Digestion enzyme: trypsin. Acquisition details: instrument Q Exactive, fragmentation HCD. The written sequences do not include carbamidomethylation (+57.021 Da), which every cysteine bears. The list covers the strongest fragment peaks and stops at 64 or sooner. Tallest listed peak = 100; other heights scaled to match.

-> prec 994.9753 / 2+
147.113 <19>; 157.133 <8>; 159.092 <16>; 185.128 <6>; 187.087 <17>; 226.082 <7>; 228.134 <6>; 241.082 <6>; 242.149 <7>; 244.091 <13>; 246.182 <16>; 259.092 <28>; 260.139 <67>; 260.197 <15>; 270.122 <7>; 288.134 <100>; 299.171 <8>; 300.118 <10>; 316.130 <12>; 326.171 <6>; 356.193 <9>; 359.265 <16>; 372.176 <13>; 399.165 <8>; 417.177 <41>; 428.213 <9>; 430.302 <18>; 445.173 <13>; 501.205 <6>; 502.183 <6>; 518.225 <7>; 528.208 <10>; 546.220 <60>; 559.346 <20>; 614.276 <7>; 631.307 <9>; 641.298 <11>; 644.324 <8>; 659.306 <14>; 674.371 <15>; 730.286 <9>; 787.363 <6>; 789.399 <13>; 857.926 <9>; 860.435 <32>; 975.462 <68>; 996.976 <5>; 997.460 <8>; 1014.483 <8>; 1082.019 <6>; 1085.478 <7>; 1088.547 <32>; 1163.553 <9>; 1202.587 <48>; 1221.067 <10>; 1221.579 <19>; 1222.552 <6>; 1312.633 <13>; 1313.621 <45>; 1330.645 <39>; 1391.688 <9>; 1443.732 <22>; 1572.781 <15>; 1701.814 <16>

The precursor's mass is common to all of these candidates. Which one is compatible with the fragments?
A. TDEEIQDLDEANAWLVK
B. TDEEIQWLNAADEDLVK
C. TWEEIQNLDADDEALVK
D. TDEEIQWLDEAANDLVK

Final answer: C, TWEEIQNLDADDEALVK. The counts of b and y ions that match are 3 for A, 5 for B, 21 for C and 3 for D.

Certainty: very strong, 99%
Fragment ions: 147.113 is y1 | 157.133 is internal AL-CO | 159.092 is imm. W | 185.128 is internal AL | 228.134 is internal NL | 241.082 is internal EE-H2O | 242.149 is internal IQ | 246.182 is y2 | 259.092 is internal EE | 260.139 is a2 | 270.122 is b2-H2O | 288.134 is b2 | 316.130 is internal WE | 356.193 is internal IQN | 359.265 is y3 | 372.176 is internal EEI | 399.165 is b3-H2O | 417.177 is b3 | 430.302 is y4 | 445.173 is internal WEE | 518.225 is a4 | 528.208 is b4-H2O | 546.220 is b4 | 559.346 is y5 | 631.307 is a5 | 641.298 is b5-H2O | 659.306 is b5 | 674.371 is y6 | 787.363 is b6 | 789.399 is y7 | 860.435 is y8 | 975.462 is y9 | 997.460 is b8-NH3 | 1014.483 is b8 | 1088.547 is y10 | 1202.587 is y11 | 1312.633 is y12-H2O | 1313.621 is y12-NH3 | 1330.645 is y12 | 1443.732 is y13 | 1572.781 is y14 | 1701.814 is y15